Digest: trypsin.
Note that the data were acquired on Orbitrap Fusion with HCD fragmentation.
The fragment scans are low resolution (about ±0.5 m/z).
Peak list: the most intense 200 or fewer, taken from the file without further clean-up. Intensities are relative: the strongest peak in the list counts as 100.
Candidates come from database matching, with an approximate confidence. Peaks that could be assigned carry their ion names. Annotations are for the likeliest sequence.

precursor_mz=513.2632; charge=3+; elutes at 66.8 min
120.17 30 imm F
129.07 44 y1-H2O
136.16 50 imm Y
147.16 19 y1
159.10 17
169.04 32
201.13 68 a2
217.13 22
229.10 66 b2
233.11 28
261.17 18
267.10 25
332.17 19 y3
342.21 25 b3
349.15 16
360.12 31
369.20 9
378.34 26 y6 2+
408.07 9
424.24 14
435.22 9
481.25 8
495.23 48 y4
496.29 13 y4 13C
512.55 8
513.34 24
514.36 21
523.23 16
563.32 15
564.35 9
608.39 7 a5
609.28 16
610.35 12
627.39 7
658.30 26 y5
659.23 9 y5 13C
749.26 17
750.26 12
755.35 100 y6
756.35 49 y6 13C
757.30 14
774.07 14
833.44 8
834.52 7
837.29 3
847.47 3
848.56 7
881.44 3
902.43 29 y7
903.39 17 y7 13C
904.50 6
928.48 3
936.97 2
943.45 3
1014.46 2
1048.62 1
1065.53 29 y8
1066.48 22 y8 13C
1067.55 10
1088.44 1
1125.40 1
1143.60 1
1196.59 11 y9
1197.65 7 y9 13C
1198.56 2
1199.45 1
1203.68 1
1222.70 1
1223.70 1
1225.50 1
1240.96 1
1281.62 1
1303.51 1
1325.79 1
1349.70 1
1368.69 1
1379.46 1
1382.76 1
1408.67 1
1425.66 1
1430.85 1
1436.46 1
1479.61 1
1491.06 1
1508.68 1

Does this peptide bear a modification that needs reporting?
No, there is none to report.

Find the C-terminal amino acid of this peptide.
That is lysine (K).

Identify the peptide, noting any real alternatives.
IDLMYFPYYGKK (0.99)